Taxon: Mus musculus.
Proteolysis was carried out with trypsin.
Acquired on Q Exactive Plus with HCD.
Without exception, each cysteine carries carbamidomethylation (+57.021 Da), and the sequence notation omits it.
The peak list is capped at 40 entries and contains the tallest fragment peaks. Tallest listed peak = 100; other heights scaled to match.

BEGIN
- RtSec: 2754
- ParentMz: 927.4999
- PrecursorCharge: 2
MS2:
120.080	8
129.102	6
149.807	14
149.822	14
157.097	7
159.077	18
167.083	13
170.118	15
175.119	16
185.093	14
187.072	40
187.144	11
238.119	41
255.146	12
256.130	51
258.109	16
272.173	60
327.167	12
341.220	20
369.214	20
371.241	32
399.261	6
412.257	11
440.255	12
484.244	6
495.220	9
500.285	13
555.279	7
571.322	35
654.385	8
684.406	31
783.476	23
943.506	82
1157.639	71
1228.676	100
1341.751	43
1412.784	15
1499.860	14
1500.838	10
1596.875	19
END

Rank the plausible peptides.
DAAPSALAK[+86.0368]CVLAEVPR - 90%

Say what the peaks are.
175.119 [y1 +R], 272.173 [y2 +P], 371.241 [y3 +V], 500.285 [y4 +E], 571.322 [y5 +A], 684.406 [y6 +L], 783.476 [y7 +V], 943.506 [y8 +C], 1157.639 [y9 +K[+86.0368]], 1228.676 [y10 +A], 1341.751 [y11 +L], 1596.875 [y14 +PSA], 187.072 [b2 +DA], 258.109 [b3 +A], 255.146 [y2-17], 495.220 [b6-18], 159.077 [a2], 157.097 [int. PS-28], 167.083 [int. PS-18], 185.093 [int. PS], 238.119 [int. APS-18], 256.130 [int. APS], 327.167 [int. AAPS], 369.214 [int. PSAL], 399.261 [int. LAK[+86.0368]], 440.255 [int. PSALA], 654.385 [int. PSALAK[+86.0368]]

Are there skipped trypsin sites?
Missed sites: 0.

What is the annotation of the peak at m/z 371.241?
The peak at m/z 371.241 is assigned to y3, which represents the last 3 residues (VPR), charge 1+.

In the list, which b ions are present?
b2 and b3.

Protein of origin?
Copine-6 (Cpne6, Q9Z140), residues 512 to 528.